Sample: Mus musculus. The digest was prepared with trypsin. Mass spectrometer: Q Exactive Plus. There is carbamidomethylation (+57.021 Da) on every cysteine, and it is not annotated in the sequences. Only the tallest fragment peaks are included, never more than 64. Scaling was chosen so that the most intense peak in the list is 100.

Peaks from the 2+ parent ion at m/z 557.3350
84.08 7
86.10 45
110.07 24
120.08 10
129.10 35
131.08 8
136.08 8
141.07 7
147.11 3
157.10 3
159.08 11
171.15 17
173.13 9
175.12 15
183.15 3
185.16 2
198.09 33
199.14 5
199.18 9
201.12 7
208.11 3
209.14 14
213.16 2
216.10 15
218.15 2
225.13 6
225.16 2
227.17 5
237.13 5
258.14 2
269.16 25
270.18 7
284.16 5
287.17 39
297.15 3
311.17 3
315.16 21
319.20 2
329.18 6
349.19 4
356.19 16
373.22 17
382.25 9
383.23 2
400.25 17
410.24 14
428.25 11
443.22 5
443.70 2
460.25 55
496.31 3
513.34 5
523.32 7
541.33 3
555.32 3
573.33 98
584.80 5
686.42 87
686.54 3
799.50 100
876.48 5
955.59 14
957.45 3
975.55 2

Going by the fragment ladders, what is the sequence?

Taking the precursor at m/z 557.3350 with its charge of 2+, we get a neutral mass of 1112.655 Da.

Here is the y series, read from the C-terminus and starting from water plus a proton (19.018):
y1 175.12: +156.10 = R
y3 373.22: +198.10 = a mass that would fit P + T
y4 460.25: +87.03 = S
y5 573.33: +113.08 = L/I
y6 686.42: +113.09 = L/I
y7 799.50: +113.08 = L/I
y 955.59: +156.09 = a mass that would fit R, or G + V
Subtract the last y ion from the whole peptide (MH+): 158.07 = a mass that would fit A + S, or G + T

Starting from a proton (1.007), the b series reads from the N-terminus:
b2 159.08: +158.07 = a mass that would fit A + S, or G + T
b3 216.10: +57.02 = G
b4 315.16: +99.06 = V
b5 428.25: +113.09 = L/I
b6 541.33: +113.08 = L/I

The steps fix [gap 158.07]GVLLLS[gap 198.10]R, where a mass stands for residues that they leave open. L = Leu or Ile.

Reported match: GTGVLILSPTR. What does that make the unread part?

158.07: GT, 158.069 by calculation
198.10: PT, 198.100 by calculation
Its calculated mass is 1112.655 Da, and the precursor gives 1112.655.

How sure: 99%
Assigned peaks:
mz,ion
86.10,Imm-L/I
129.10,int GV-CO
131.08,a2
141.07,b2-H2O
157.10,int GV
159.08,b2
173.13,int LS-CO
175.12,y1
185.16,int VL-CO
198.09,b3-H2O
199.18,int LI-CO
201.12,int LS
213.16,int VL
216.10,b3
227.17,int LI
258.14,int TGV
270.18,int GVL
287.17,y5++
297.15,b4-H2O
315.16,b4
356.19,y3-NH3
373.22,y3
400.25,y7++
410.24,b5-H2O
428.25,b5
443.22,y4-NH3
460.25,y4
513.34,a6
523.32,b6-H2O
541.33,b6
555.32,y5-H2O
573.33,y5
686.42,y6
799.50,y7
955.59,y9